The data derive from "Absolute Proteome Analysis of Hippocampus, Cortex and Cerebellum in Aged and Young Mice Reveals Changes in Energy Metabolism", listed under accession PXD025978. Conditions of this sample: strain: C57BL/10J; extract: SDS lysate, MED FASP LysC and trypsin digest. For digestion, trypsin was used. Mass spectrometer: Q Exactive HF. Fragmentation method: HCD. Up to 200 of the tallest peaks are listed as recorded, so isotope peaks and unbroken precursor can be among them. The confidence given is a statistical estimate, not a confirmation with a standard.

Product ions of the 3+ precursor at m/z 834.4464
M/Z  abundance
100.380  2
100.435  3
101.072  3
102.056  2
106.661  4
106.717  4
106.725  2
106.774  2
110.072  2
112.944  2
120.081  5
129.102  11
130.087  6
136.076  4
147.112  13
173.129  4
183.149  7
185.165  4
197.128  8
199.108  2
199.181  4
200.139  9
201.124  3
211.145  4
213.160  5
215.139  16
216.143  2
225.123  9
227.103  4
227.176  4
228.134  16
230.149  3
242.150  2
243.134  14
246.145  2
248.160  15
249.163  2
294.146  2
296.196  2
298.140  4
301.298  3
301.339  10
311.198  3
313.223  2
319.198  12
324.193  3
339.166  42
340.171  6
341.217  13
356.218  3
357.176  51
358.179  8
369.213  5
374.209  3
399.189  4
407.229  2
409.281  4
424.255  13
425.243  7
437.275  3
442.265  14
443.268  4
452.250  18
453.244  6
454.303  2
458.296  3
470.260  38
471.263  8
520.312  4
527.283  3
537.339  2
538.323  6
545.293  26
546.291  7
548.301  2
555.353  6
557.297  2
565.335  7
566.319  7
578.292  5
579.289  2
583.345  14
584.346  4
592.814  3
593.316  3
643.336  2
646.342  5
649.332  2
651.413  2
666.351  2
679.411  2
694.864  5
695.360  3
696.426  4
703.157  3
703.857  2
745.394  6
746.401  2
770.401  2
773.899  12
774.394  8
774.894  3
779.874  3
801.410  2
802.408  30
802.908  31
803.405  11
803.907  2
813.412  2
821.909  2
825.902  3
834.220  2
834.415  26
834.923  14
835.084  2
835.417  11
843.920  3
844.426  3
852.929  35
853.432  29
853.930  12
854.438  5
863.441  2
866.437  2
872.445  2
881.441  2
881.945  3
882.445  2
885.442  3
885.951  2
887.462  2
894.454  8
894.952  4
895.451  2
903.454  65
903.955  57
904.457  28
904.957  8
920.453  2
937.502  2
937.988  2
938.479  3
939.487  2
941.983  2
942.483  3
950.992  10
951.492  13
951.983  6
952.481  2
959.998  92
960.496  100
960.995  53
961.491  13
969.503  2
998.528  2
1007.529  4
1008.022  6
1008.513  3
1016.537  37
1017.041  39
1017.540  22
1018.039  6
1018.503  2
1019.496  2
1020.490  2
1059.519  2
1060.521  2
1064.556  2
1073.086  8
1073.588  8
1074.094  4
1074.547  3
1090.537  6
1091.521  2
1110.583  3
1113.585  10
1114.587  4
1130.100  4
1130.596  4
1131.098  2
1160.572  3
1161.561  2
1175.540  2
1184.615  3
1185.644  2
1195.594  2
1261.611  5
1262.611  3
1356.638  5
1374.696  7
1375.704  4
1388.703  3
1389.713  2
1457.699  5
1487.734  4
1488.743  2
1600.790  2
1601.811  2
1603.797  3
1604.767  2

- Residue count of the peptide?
  24 residues long.

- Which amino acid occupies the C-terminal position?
  Lysine, written K.

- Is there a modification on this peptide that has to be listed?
  No reportable modification.

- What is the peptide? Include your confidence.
  ELNLILTTGGTGFAPRDVTPEATK
Reliability: high

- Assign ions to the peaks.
  102.06 [a1], 120.08 [imm F], 129.10 [y1-H2O], 130.09 [y1-NH3], 147.11 [y1], 173.13 [internal-VT-CO], 199.11 [internal-TP], 199.18 [internal-LI-CO], 200.14 [internal-LN-CO], 201.12 [internal-VT], 215.14 [a2], 216.14 [a2+i], 225.12 [b2-H2O], 227.10 [internal-PE], 227.18 [internal-LI], 228.13 [internal-LN], 230.15 [y2-H2O], 243.13 [b2], 248.16 [y2], 249.16 [y2+i], 298.14 [internal-PEA], 319.20 [y3], 339.17 [b3-H2O], 340.17 [b3-H2O+i], 341.22 [internal-LNL], 357.18 [b3], 358.18 [b3+i], 399.19 [internal-TPEA], 442.27 [a4], 443.27 [a4+i], 452.25 [b4-H2O], 454.30 [internal-LNLI], 470.26 [b4], 471.26 [b4+i], 527.28 [y5-H2O], 545.29 [y5], 546.29 [y5+i], 555.35 [a5], 557.30 [y10^2], 565.34 [b5-H2O], 566.32 [b5-NH3], 583.35 [b5], 584.35 [b5+i], 592.81 [y11^2], 593.32 [y11^2+i], 646.34 [y6], 666.35 [y12^2], 694.86 [y13^2], 695.36 [y13^2+i], 696.43 [b6], 773.90 [y15^2], 774.39 [y15^2+i], 774.89 [y15^2+2i], 802.41 [y16^2], 802.91 [y16^2+i], 803.41 [y16^2+2i], 803.91 [y16^2+3i], 843.92 [y17-H2O^2], 844.43 [y17-H2O^2+i], 852.93 [y17^2], 853.43 [y17^2+i], 853.93 [y17^2+2i], 854.44 [y17^2+3i], 894.45 [y18-H2O^2], 894.95 [y18-H2O^2+i], 895.45 [y18-H2O^2+2i], 903.45 [y18^2], 903.96 [y18^2+i], 904.46 [y18^2+2i], 904.96 [y18^2+3i], 950.99 [y19-H2O^2], 951.49 [y19-H2O^2+i], 960.00 [y19^2], 960.50 [y19^2+i], 961.00 [y19^2+2i], 961.49 [y19^2+3i], 998.53 [y9-H2O], 1007.53 [y20-H2O^2], 1008.02 [y20-NH3^2], 1016.54 [y9], 1017.54 [y9+i], 1064.56 [y21-NH3^2], 1073.09 [y21^2], 1073.59 [y21^2+i], 1074.09 [y21^2+2i], 1113.59 [y10], 1114.59 [y10+i], 1130.10 [y22^2], 1130.60 [y22^2+i], 1131.10 [y22^2+2i], 1184.62 [y11], 1388.70 [y13], 1389.71 [y13+i], 1603.80 [y16]

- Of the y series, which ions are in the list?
  y1, y2, y3, y5, y6, y9, y10, y11, y12, y13, y15, y16, y17, y18, y19, y21 and y22.

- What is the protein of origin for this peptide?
  Gephyrin (Gphn, Q8BUV3), residues 78 to 101.

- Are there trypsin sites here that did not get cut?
  1 missed: after R16.

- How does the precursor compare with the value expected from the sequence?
  The m/z should be 834.4464 in theory, so the error is 0.0 ppm.